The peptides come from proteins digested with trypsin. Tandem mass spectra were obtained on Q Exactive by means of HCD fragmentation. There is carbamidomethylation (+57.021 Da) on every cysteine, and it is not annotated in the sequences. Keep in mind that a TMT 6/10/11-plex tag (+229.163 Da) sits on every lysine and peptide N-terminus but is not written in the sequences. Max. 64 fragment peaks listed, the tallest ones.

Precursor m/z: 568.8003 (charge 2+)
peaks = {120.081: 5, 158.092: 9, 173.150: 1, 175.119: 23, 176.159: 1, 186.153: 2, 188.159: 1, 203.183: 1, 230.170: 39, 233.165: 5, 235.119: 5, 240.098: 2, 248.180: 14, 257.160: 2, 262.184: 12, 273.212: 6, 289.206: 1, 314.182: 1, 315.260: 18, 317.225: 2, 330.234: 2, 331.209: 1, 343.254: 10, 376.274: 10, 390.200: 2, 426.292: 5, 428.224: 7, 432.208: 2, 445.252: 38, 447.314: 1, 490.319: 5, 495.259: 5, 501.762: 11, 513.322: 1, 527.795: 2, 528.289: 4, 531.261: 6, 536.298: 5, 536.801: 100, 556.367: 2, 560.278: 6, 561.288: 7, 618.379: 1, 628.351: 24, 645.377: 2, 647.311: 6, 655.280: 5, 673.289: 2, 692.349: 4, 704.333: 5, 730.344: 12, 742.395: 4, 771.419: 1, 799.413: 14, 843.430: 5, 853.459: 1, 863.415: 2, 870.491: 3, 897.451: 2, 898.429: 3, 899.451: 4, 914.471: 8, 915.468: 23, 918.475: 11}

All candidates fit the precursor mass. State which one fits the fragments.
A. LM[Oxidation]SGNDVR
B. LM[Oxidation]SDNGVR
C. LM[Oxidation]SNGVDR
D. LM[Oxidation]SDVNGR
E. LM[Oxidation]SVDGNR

The answer is LM[Oxidation]SDNGVR, option B. Number of matched b and y ions: 5 for A, 8 for B, 4 for C, 6 for D and 4 for E.

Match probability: 99%
Assigned peaks: 158.092: y1-NH3; 175.119: y1; 230.170: cleaved tag; 257.160: y2-NH3; 314.182: y3-NH3; 315.260: a1; 331.209: y3; 343.254: b1; 426.292: b2-CH4SO; 428.224: y4-NH3; 445.252: y4; 513.322: b3-CH4SO; 536.801: precursor-CH4SO(2+); 560.278: y5; 628.351: b4-CH4SO; 647.311: y6; 692.349: b4; 730.344: y7-CH4SO; 742.395: b5-CH4SO; 799.413: b6-CH4SO; 863.415: b6